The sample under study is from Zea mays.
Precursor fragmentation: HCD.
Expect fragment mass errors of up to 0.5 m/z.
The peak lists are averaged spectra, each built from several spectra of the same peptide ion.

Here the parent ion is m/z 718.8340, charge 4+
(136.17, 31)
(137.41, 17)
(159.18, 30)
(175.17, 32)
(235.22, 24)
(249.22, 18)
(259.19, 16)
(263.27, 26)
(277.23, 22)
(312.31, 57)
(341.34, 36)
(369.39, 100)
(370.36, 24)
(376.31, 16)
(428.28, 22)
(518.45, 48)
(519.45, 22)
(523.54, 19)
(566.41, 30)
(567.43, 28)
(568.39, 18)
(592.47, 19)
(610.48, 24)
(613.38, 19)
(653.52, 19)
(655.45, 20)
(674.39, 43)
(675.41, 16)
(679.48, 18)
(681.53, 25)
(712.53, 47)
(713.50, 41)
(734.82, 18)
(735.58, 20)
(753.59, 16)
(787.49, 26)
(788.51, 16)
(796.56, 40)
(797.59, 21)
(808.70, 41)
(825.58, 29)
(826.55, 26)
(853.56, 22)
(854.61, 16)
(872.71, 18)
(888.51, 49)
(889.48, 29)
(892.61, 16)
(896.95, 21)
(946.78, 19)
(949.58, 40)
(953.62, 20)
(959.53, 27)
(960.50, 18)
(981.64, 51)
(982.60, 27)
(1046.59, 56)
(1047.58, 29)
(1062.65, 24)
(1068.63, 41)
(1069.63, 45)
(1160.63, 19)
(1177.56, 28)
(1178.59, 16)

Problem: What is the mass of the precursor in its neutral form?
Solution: From (m/z − 1.00728) × 4 we get 2871.307 Da.

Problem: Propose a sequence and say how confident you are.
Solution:
1. RVIPGSADGQFEFGSFMSATLSC[+57.0215]DHR - very high, 99%

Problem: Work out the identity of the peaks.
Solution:
| m/z | ion |
|---|---|
| 175.17 | y1+ |
| 312.31 | y2+ |
| 341.34 | a3+ or b7++ |
| 369.39 | b3+ |
| 370.36 | b3+ iso1 |
| 523.54 | b5+ |
| 592.47 | b6-H2O+ |
| 610.48 | b6+ |
| 653.52 | a7+ |
| 674.39 | y5+ |
| 675.41 | y5+ iso1 |
| 681.53 | b7+ |
| 734.82 | y13++ |
| 787.49 | y6+ |
| 788.51 | y6+ iso1 |
| 796.56 | b8+ |
| 797.59 | b8+ iso1 |
| 808.70 | y14++ |
| 825.58 | a9+ |
| 853.56 | b9+ |
| 854.61 | b9+ iso1 |
| 888.51 | y7+ |
| 889.48 | y7+ iso1 |
| 946.78 | y16++ |
| 953.62 | a10+ |
| 959.53 | y8+ |
| 960.50 | y8+ iso1 |
| 981.64 | b10+ |
| 982.60 | b10+ iso1 |
| 1046.59 | y9+ |
| 1047.58 | y9+ iso1 |
| 1160.63 | y10-NH3+ |
| 1177.56 | y10+ |
| 1178.59 | y10+ iso1 |

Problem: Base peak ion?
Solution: The signal at m/z 369.39 is annotated b3+: the first 3 residues (RVI), charge 1+.

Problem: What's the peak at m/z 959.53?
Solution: At m/z 959.53: y8+, corresponding to the last 8 residues (ATLSCDHR), charge 1+.

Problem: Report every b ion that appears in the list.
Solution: b3, b5, b6, b7, b8, b9 and b10.

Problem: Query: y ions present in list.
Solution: y1, y2, y5, y6, y7, y8, y9, y10, y13, y14 and y16.